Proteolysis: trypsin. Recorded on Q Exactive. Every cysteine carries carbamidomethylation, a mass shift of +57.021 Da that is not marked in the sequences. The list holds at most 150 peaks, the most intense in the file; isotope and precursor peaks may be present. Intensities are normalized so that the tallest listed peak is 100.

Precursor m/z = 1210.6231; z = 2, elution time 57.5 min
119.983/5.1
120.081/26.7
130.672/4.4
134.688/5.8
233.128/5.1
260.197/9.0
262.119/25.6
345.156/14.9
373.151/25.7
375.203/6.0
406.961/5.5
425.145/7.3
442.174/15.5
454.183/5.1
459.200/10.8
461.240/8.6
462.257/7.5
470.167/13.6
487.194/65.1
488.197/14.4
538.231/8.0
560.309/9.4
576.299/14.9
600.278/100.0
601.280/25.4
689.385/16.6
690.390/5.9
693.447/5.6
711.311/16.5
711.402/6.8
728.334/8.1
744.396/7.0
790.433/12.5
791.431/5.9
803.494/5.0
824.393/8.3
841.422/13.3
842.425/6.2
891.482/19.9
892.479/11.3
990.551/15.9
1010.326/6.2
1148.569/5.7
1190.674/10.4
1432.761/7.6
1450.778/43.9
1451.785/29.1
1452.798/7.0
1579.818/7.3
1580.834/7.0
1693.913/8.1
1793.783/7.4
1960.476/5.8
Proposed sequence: (pyro)-QNFNLQLEPYSLVTTLNSDLK
Reliability: 0.99
Formula: C109H170N26O36; Theoretical neutral mass: 2419.2271 Da; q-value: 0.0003; Neutral mass: 2419.232 Da; Order taken from the database: Q1-F3, P9-Y10, S11-L12, S18-D19, L20-K21
Annotated peaks:
260.197 → y2
462.257 → y4
576.299 → y5
689.385 → y6
790.433 → y7
891.482 → y8
990.551 → y9
1190.674 → y11
1450.778 → y13
1579.818 → y14
373.151 → b3
487.194 → b4
600.278 → b5
728.334 → b6
841.422 → b7
1432.761 → y13-H2O
470.167 → b4-NH3
711.311 → b6-NH3
824.393 → b7-NH3
345.156 → a3
459.200 → a4
262.119 → int(NF)
375.203 → int(FNL)
461.240 → int(PYSL)
560.309 → int(PYSLV)
120.081 → Imm-F
488.197 → b4 isotope
601.280 → b5 isotope
690.390 → y6 isotope
791.431 → y7 isotope
842.425 → b7 isotope
892.479 → y8 isotope
1451.785 → y13 isotope
1452.798 → y13 2nd isotope
1580.834 → y14 isotope